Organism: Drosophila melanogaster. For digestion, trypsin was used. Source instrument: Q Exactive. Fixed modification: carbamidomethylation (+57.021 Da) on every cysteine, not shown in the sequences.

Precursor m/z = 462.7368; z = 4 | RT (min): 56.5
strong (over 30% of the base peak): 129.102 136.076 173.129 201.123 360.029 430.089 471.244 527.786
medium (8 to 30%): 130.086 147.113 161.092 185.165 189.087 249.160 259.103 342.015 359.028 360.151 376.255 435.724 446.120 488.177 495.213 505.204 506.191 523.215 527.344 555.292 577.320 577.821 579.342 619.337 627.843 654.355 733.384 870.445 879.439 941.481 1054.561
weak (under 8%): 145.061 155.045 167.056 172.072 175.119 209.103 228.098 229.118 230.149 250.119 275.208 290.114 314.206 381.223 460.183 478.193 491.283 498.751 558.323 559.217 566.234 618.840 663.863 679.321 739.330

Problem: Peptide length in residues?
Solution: 17 residues in total.

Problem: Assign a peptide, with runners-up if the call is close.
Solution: TSGNYATVIAHNQDTKK - 99%

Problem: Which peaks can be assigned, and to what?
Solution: 147.113 -> y1, 275.208 -> y2, 376.255 -> y3, 491.283 -> y4, 619.337 -> y5, 733.384 -> y6, 870.445 -> y7, 435.724 -> y7++, 941.481 -> y8, 471.244 -> y8++, 1054.561 -> y9, 527.786 -> y9++, 577.320 -> y10++, 627.843 -> y11++, 189.087 -> b2, 360.151 -> b4, 523.215 -> b5, 129.102 -> y1-H2O, 130.086 -> y1-NH3, 618.840 -> y11-H2O++, 654.355 -> y12-H2O++, 228.098 -> b3-H2O, 505.204 -> b5-H2O, 506.191 -> b5-NH3, 161.092 -> a2, 145.061 -> int. SG, 172.072 -> int. GN, 173.129 -> int. TV-CO, 201.123 -> int. TV, 209.103 -> int. AH, 230.149 -> int. TK, 259.103 -> int. SGN, 314.206 -> int. TVI, 136.076 -> Y immonium, 577.821 -> y10++ 13C

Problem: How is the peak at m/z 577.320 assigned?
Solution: You are looking at y10++ at m/z 577.320, which corresponds to the last 10 residues (VIAHNQDTKK), charge 2+.

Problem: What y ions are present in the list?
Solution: y1, y2, y3, y4, y5, y6, y7, y8, y9, y10 and y11.

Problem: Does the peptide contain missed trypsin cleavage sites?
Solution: It contains 1, located after K16.

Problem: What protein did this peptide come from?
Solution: Large ribosomal subunit protein uL2 (RpL8, Q9V3G1), residues 129 to 145; the same sequence is also encoded elsewhere (other genes: 1).